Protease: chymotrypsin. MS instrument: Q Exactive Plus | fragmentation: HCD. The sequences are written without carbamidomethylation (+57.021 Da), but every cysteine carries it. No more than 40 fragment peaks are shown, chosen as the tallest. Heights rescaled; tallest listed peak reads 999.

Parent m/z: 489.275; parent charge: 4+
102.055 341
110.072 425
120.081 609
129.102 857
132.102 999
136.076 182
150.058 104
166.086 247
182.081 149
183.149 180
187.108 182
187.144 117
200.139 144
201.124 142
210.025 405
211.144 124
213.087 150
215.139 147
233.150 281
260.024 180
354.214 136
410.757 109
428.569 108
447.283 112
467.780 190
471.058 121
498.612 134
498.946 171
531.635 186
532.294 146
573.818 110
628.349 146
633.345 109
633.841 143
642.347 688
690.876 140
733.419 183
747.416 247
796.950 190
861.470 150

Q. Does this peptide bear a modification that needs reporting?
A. Modifications to report: none.

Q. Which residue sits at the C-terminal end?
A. L/I (leucine or isoleucine).

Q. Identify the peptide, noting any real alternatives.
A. AKKHLEINPDHPIVETL - 0.99

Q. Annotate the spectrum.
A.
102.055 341 E immonium
110.072 425 H immonium
120.081 609 n/a
129.102 857 n/a
132.102 999 y1
136.076 182 n/a
150.058 104 n/a
166.086 247 n/a
182.081 149 n/a
183.149 180 PI-CO internal
187.108 182 n/a
187.144 117 n/a
200.139 144 b2
201.124 142 n/a
210.025 405 n/a
211.144 124 PI internal
213.087 150 PD internal
215.139 147 y2-H2O
233.150 281 y2
260.024 180 n/a
354.214 136 b6(2+)
410.757 109 b7(2+)
428.569 108 b11(3+)
447.283 112 b4-H2O
467.780 190 b8(2+)
471.058 121 n/a
498.612 134 b13(3+)
498.946 171 b13(3+) isotope
531.635 186 b14(3+)
532.294 146 n/a
573.818 110 b10(2+)
628.349 146 y16(3+)
633.345 109 b11-H2O(2+)
633.841 143 b11-H2O(2+) isotope
642.347 688 b11(2+)
690.876 140 b12(2+)
733.419 183 n/a
747.416 247 b13(2+)
796.950 190 b14(2+)
861.470 150 b15(2+)

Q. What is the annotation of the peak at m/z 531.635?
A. That peak, m/z 531.635, is b14(3+): the first 14 residues (AKKHLEINPDHPIV), charge 3+.

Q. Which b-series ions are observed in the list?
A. b2, b6, b7, b8, b10, b11, b12, b13, b14 and b15.

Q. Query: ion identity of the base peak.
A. The ion observed at m/z 132.102 is y1. It represents the last residue (L), charge 1+.